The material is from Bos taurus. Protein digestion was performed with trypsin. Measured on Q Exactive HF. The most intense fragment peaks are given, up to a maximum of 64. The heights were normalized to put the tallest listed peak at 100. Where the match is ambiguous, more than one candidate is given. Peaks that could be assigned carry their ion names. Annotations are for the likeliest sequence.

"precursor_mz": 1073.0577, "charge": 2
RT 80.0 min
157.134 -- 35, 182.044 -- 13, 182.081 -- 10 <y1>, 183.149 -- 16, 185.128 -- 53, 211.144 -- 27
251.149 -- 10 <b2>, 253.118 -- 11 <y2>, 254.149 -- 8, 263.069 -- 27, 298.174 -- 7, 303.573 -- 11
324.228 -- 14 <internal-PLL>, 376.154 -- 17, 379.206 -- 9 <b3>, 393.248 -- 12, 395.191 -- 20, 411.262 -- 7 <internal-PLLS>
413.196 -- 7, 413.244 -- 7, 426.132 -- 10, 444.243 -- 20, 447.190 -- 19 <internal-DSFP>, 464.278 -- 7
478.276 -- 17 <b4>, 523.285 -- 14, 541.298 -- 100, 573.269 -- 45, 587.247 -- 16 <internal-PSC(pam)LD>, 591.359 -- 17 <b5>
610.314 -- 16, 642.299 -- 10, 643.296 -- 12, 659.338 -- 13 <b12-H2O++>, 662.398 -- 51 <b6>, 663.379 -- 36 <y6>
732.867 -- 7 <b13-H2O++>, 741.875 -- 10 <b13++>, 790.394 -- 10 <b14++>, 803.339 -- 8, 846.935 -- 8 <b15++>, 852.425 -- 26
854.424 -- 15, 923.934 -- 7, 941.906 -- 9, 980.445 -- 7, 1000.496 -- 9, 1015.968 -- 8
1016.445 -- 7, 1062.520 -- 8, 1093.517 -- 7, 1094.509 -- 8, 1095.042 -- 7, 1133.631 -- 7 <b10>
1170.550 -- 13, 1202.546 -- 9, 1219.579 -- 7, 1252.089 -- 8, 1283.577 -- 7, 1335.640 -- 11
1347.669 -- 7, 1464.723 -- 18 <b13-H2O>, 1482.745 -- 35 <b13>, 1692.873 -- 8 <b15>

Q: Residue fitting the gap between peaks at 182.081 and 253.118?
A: Gap of 71.037 observed, consistent with residue mass 71.037 for alanine (A).

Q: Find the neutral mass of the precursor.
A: 2144.101 Da = 2 × (m/z − 1.00728).

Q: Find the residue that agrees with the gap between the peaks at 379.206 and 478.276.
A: The gap amounts to 99.070; the matching residue is valine (V) at residue mass 99.068.

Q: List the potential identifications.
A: IHQVLAPSC(pam)LDSFPLLSAY
Est. probability: 0.99
Alternatives: none